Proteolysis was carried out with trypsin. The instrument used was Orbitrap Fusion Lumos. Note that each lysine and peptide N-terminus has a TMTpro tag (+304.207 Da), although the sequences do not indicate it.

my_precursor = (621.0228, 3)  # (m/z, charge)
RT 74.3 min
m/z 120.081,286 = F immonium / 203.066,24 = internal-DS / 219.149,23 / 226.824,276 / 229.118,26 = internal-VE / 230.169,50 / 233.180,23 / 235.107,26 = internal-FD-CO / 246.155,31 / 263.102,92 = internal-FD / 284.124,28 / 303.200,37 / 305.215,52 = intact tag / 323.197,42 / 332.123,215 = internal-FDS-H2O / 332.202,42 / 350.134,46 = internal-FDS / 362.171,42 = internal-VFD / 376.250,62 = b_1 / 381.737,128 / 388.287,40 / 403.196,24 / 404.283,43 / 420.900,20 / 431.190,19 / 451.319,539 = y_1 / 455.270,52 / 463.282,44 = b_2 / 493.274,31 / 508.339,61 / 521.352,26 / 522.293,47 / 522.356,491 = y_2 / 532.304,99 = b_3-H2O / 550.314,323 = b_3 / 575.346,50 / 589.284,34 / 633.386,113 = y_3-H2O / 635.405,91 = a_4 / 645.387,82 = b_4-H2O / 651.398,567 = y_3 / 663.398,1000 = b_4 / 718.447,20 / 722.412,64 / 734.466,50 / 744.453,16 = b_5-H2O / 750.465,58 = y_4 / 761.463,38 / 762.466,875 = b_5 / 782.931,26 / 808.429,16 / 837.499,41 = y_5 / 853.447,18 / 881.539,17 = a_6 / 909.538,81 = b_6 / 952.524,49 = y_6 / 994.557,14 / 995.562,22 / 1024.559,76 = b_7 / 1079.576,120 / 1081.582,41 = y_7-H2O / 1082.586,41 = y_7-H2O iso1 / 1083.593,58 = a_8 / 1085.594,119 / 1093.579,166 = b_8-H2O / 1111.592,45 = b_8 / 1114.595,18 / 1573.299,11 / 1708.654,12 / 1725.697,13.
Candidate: ASSLVFDSVEAK
Probability: 99%
Runners-up: nothing close
Mods: only the fixed ones
Molecular formula: C71[13C]14H139N15[15N]4O26
Precursor error: -1.3 ppm
Explained intensity: 77%
Bond coverage: 11 of 11
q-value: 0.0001
Residues whose order the peaks leave open: none